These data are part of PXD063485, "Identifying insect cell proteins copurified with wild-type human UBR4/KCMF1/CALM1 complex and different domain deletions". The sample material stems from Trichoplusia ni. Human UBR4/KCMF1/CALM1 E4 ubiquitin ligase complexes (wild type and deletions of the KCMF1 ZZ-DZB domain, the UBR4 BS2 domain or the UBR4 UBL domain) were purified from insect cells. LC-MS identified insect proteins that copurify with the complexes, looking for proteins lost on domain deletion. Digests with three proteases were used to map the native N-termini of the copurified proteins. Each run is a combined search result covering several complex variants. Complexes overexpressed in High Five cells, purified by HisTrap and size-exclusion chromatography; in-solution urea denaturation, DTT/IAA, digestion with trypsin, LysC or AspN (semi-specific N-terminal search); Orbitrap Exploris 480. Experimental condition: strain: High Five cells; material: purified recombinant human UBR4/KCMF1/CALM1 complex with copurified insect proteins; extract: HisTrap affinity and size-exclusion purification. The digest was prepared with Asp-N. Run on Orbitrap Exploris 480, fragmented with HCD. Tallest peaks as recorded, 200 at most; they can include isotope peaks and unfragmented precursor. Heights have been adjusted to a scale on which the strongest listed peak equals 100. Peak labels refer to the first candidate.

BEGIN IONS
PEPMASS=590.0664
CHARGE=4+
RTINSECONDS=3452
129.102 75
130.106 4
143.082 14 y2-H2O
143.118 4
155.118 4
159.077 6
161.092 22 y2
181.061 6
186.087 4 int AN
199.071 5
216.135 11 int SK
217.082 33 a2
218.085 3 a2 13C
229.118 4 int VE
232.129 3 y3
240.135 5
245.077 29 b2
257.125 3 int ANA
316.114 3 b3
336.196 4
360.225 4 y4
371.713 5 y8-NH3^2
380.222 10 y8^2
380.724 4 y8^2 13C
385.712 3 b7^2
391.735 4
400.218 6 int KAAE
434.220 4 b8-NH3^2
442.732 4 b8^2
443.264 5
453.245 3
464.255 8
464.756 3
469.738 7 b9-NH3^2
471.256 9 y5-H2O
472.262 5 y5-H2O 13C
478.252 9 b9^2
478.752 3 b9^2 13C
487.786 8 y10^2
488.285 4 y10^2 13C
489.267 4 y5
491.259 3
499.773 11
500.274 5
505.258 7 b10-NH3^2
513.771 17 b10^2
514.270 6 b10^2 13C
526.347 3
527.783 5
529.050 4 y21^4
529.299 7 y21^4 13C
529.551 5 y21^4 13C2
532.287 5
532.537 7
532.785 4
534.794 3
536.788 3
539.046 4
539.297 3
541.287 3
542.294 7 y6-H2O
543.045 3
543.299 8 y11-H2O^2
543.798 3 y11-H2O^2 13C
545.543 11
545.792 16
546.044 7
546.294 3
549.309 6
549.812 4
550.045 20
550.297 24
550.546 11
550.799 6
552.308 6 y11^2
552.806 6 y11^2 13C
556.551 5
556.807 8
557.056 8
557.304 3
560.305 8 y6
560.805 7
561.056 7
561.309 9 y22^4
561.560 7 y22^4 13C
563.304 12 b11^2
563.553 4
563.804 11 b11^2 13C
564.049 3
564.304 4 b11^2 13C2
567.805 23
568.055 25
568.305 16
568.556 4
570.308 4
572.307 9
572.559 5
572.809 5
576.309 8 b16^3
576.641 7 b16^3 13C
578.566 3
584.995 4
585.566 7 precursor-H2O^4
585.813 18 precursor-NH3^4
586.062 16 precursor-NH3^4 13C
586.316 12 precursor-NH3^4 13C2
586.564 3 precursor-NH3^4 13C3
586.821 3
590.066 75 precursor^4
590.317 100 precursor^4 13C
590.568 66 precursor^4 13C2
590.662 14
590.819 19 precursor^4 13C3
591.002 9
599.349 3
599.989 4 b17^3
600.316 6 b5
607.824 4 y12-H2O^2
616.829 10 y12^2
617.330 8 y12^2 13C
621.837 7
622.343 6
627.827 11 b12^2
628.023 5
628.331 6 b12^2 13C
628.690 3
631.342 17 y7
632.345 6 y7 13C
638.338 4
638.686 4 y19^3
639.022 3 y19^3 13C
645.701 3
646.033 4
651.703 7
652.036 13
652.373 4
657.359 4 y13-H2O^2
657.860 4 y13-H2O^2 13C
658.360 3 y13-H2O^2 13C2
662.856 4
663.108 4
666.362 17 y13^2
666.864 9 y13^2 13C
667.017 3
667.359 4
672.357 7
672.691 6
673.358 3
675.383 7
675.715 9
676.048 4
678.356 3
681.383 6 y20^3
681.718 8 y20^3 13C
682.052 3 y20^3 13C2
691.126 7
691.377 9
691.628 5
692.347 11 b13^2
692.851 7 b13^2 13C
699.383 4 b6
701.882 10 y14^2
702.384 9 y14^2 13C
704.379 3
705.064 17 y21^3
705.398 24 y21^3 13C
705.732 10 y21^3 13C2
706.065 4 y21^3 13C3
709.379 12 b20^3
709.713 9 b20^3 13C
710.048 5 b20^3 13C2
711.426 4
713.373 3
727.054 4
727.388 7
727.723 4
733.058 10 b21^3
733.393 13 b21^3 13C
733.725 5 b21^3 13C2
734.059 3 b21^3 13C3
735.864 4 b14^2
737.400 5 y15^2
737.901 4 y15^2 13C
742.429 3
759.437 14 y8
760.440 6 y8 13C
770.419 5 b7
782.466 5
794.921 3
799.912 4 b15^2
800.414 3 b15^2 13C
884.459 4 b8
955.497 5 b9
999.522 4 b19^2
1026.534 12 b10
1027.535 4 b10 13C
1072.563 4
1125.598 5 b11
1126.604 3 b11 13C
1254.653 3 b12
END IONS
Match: DEAKRVANAAVEESKKAAEKAAA
P(correct): 99%
Modifications: none
Precursor error: +0.8 ppm
Intensity explained: 62%
Bond coverage: 21 of 22
Protein's organism: Trichoplusia ni
Precursor neutral mass: 2356.236 Da